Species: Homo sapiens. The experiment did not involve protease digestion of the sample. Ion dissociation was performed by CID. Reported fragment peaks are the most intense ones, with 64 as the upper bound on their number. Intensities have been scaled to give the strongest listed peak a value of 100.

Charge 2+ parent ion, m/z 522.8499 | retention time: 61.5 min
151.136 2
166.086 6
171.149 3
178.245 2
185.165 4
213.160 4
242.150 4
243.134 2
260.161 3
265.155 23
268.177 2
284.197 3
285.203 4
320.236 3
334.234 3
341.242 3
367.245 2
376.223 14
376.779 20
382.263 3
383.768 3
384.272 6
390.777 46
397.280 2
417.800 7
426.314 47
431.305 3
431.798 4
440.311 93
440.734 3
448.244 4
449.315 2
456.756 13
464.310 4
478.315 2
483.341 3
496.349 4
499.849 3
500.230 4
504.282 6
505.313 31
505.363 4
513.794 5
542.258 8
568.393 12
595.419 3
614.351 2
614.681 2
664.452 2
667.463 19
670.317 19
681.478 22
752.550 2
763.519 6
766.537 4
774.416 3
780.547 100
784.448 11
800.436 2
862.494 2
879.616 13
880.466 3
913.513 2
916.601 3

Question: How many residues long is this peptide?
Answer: A total of 9 residues.

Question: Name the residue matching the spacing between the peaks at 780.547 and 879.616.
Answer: The interval measures 99.069 and matches valine (V), residue mass 99.068.

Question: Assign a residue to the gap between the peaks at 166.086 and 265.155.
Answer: Difference 99.069, in line with valine (V) (residue mass 99.068).

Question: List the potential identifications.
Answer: KRLGILVVF
Conf.: secure

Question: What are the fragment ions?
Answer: 166.09 is y1; 185.17 is int. LV-28; 213.16 is int. LV; 265.16 is y2; 268.18 is b2-17; 284.20 is int. LGI; 285.20 is b2; 341.24 is b6^2+; 382.26 is b7-17^2+; 390.78 is b7^2+; 397.28 is int. LGIL; 431.31 is b8-18^2+; 431.80 is b8-17^2+; 440.31 is b8^2+; 568.39 is b5; 664.45 is b6-17; 681.48 is b6; 752.55 is a7; 763.52 is b7-17; 780.55 is b7; 879.62 is b8; 916.60 is y8
Apparently also in the isolation window: AENNIQPIF/2 at m/z 523.27, with 376.22 is y3; 504.28 is y4; 542.26 is b5; 670.32 is b6